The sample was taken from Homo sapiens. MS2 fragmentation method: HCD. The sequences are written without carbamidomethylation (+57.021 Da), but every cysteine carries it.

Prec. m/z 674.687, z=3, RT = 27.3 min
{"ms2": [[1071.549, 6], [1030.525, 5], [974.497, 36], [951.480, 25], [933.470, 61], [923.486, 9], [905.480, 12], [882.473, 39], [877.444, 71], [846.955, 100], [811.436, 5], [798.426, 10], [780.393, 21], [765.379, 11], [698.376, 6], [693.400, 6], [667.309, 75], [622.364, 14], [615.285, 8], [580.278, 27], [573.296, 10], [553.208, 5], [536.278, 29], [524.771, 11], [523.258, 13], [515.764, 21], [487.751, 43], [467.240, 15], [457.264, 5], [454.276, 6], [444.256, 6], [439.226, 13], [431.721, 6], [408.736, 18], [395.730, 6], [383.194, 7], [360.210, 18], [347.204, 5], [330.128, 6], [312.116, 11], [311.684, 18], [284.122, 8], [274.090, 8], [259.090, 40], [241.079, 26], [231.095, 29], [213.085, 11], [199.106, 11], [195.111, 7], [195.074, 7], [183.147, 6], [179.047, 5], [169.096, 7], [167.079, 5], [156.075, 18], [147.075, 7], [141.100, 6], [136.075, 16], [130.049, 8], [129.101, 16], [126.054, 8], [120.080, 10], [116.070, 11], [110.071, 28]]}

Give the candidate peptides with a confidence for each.
- EEAPSLRPAPPPISGGGYRA	0.99

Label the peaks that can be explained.
136.075: immonium Y | 141.100: int(AP-28) | 169.096: int(AP) | 195.111: int(PP) | 231.095: a2 | 241.079: b2-18 | 259.090: b2 | 312.116: b3-18 | 330.128: b3 | 383.194: b7-18^2 | 431.721: b8-18^2 | 439.226: y9^2 | 454.276: int(PSLR) | 467.240: b9-18^2 | 487.751: y10^2 | 515.764: b10-18^2 | 523.258: y5 | 524.771: b10^2 | 536.278: y11^2 | 573.296: b11^2 | 580.278: y6 | 622.364: int(PSLRPA) | 667.309: y7 | 698.376: y14^2 | 765.379: b7-18 | 780.393: y8 | 798.426: y16^2 | 846.955: y17^2 | 877.444: y9 | 882.473: y18^2 | 923.486: a9 | 933.470: b9-18 | 951.480: b9 | 974.497: y10 | 1030.525: b10-18 | 1071.549: y11

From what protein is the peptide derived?
Fibrinogen beta chain (FGB, P02675), residues 54 to 73.

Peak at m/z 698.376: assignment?
That peak, m/z 698.376, is y14^2: the last 14 residues (RPAPPPISGGGYRA), charge 2+.

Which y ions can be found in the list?
y5, y6, y7, y8, y9, y10, y11, y14, y16, y17 and y18.